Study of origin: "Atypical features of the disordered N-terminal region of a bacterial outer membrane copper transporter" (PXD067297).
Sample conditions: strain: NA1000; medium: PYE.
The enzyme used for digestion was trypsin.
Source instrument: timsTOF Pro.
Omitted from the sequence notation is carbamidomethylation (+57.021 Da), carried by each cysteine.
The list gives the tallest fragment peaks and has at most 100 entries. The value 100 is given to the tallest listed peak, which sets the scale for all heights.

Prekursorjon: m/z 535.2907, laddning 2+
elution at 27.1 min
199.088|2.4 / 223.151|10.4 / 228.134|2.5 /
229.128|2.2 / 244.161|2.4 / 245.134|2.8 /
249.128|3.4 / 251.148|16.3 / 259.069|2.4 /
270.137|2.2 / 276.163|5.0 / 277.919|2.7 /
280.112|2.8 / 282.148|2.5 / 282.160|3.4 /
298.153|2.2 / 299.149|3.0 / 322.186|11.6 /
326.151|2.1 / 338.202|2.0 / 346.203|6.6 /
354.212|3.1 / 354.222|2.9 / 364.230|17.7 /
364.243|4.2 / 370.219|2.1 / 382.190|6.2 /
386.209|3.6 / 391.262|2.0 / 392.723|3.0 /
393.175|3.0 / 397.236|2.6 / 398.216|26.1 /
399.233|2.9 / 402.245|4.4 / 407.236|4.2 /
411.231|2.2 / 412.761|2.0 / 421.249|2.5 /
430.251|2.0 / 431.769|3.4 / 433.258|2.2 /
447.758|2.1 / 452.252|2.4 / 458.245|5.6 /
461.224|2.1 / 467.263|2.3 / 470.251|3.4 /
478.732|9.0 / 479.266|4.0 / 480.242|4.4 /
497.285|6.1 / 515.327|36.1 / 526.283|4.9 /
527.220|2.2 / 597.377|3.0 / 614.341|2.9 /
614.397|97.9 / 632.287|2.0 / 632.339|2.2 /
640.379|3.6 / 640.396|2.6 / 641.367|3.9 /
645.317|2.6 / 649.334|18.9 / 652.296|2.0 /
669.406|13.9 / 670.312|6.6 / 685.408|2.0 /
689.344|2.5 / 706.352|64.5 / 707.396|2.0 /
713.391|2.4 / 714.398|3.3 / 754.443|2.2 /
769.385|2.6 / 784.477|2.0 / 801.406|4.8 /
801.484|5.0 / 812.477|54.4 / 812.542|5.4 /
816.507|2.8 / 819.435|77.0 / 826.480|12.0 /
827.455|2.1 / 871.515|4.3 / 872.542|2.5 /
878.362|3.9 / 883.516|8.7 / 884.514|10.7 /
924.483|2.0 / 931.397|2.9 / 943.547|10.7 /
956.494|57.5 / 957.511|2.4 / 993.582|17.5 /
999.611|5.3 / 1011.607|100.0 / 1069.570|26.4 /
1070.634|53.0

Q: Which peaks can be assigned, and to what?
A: 322.19 (y2), 649.33 (y5), 706.35 (y6), 819.44 (y7), 956.49 (y8), 251.15 (b2), 364.23 (b3), 421.25 (b4), 223.15 (a2), 526.28 (p-18^2+), 1069.57 (p)

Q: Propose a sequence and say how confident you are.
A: IHLGPTEFR
Estimated probability: 0.95
Competing matches: none

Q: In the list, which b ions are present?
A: b2, b3 and b4.

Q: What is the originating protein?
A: Phosphate regulon transcriptional regulatory protein PhoB (phoB, A0A0H3C4Z4), residues 153 to 161.

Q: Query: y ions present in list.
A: y2, y5, y6, y7 and y8.